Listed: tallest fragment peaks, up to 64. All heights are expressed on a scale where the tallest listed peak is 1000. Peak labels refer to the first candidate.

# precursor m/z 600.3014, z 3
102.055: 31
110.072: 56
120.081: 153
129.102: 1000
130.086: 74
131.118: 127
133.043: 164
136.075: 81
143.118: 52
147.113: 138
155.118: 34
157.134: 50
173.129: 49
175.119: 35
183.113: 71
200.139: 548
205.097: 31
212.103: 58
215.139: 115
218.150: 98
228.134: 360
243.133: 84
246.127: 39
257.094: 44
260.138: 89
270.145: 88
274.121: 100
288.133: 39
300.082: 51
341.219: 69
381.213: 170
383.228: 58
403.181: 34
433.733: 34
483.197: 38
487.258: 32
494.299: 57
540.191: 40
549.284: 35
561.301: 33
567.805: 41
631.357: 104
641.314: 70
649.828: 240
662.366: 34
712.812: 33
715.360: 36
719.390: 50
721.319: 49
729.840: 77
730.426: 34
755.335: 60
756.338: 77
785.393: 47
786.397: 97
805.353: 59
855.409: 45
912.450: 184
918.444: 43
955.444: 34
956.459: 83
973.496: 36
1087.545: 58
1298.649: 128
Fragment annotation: E immonium 102.055 | H immonium 110.072 | a1 129.102 | y1-NH3 130.086 | C(cam) immonium 133.043 | Y immonium 136.075 | y1 147.113 | a2 200.139 | internal-PN 212.103 | y2 218.150 | b2 228.134 | internal-LC(+57.02)-CO 246.127 | internal-LC(+57.02) 274.121 | b3 341.219 | y3 381.213 | y8++ 487.258 | y4 494.299 | y5 631.357 | y11-NH3++ 641.314 | y11++ 649.828 | y12++ 729.840 | y6 730.426 | y9 1087.545 | y11 1298.649
Sequence: (+57.02)-VALC(+57.02)PNNNEVHIYAK
Match confidence: 70%
Other possibilities: anything else [30%]

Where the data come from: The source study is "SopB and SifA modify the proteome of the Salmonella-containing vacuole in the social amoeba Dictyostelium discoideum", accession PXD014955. Species listed for the study: Dictyostelium discoideum and Salmonella enterica subsp. enterica serovar Typhimurium str. 14028S. Sample conditions: fraction: gel slice 7. Proteins were cut into peptides with trypsin. MS/MS on Q Exactive, fragmentation by HCD.